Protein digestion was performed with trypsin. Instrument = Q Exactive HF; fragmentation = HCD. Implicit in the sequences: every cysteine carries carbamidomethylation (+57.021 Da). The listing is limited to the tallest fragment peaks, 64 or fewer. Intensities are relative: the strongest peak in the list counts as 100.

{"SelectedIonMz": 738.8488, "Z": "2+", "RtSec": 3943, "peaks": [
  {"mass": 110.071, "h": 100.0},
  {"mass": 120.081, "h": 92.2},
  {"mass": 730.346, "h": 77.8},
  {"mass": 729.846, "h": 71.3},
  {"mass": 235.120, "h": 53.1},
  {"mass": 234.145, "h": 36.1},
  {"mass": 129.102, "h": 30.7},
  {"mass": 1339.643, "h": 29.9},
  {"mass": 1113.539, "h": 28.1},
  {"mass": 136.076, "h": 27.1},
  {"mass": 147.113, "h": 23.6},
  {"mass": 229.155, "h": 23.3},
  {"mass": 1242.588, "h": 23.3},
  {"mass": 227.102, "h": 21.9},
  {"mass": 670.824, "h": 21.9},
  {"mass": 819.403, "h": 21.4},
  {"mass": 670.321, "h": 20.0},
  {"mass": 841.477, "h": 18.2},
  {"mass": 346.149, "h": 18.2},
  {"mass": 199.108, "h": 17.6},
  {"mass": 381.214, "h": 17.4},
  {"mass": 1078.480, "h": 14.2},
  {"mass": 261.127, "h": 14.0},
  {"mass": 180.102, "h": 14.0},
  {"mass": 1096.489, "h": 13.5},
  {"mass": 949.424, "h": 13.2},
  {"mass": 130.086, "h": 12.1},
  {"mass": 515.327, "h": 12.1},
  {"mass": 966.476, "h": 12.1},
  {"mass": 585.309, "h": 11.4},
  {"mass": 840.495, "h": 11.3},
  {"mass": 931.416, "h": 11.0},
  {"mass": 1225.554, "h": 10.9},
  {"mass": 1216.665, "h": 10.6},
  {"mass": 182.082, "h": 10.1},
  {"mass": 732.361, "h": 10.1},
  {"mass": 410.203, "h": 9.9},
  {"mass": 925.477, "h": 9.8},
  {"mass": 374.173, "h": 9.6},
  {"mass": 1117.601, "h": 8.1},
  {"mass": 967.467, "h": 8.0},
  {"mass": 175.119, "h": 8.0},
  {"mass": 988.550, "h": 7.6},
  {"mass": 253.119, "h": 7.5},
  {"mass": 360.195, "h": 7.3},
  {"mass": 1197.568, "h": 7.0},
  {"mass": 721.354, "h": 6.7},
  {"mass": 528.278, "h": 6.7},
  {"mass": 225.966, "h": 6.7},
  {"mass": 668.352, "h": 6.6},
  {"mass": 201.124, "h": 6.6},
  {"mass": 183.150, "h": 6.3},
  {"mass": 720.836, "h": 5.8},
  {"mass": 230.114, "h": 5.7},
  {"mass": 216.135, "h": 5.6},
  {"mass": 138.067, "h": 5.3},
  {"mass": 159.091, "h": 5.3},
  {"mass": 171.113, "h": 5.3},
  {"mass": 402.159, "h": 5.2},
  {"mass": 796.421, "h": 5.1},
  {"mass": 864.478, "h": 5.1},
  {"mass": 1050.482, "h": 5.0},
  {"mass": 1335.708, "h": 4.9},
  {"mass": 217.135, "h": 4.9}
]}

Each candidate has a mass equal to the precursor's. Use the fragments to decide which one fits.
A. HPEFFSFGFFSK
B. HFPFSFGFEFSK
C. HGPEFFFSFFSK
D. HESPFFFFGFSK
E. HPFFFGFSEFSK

HPEFFSFGFFSK, option A. The counts of b and y ions that match are 16 for A, 6 for B, 8 for C, 8 for D and 8 for E.

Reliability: 99%
Assignments: {"110.071": "immonium H", "120.081": "immonium F", "129.102": "y1-H2O", "130.086": "y1-NH3", "147.113": "y1", "199.108": "int(PE-CO)", "216.135": "y2-H2O", "227.102": "int(PE)", "234.145": "y2", "235.120": "b2", "346.149": "b3-H2O", "374.173": "int(PEF)", "381.214": "y3", "410.203": "y7++", "528.278": "y4", "585.309": "y5", "670.321": "y11++", "670.824": "y11++ 13C", "729.846": "precursor-H2O++", "730.346": "precursor-NH3++", "732.361": "y6", "819.403": "y7", "931.416": "b8-H2O", "949.424": "b8", "966.476": "y8", "1078.480": "b9-H2O", "1096.489": "b9", "1113.539": "y9", "1225.554": "b10-H2O", "1242.588": "y10", "1339.643": "y11"}